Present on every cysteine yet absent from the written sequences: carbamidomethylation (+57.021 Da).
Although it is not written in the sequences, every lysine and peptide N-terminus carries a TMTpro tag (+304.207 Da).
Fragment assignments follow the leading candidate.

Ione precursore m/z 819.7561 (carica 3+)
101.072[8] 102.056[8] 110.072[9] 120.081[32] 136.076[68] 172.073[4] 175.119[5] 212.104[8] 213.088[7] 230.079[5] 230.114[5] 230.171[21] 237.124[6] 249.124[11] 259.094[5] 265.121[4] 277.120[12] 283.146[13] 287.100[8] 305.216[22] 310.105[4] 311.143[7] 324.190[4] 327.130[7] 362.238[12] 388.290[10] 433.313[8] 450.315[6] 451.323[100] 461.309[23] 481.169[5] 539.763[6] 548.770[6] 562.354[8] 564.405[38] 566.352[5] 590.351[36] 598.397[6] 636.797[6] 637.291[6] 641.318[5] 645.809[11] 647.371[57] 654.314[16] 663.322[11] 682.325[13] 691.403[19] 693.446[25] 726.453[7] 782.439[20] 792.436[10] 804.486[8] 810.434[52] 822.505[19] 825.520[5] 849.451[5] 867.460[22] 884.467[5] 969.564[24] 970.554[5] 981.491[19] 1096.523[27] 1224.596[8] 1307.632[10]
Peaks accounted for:
451.32 → y1 +K
564.41 → y2 +I
693.45 → y3 +E
822.51 → y4 +E
969.56 → y5 +F
362.24 → b1 +G
461.31 → b2 +V
590.35 → b3 +E
647.37 → b4 +G
810.43 → b5 +Y
867.46 → b6 +G
981.49 → b7 +N
1096.52 → b8 +D
1224.60 → b9 +Q
804.49 → y4-H2O
792.44 → b5-H2O
849.45 → b6-H2O
1307.63 → b10-H2O
433.31 → a2
562.35 → a3
782.44 → a5
172.07 → int GN
212.10 → int QT-H2O
230.08 → int ND
230.11 → int QT
237.12 → int TY-CO
249.12 → int FE-CO
259.09 → int EE
265.12 → int TY
277.12 → int FE
283.15 → int YF-CO
287.10 → int GND
311.14 → int YF
101.07 → imm. Q
102.06 → imm. E
120.08 → imm. F
136.08 → imm. Y
305.22 → whole tag
Rank 1: GVEGYGNDQTYFEEIK
Match confidence: confident, 99%
Other candidates: -
Mods: only the fixed ones | Chemical formula: C98[13C]14H167N21[15N]4O36 | Calculated monoisotopic mass: 2456.2357 Da | Share of listed intensity explained: 78% | Bonds covered: 14 of 15 | Protein match: Transcription elongation factor SPT6 (Supt6h, Q62383) | Residues: 675-690

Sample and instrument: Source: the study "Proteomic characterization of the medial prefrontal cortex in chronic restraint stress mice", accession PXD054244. Organism: Mus musculus. Chronic restraint stress was used to model depression in mice, and proteins of the medial prefrontal cortex were compared between stressed and control mice by TMT-labelled quantitative proteomics. Differential proteins were analysed for functional enrichment, pointing to synaptic function, autophagy and Wnt2b/beta-catenin signalling. The digesting enzyme was trypsin. Spectrometer: Orbitrap Fusion Lumos.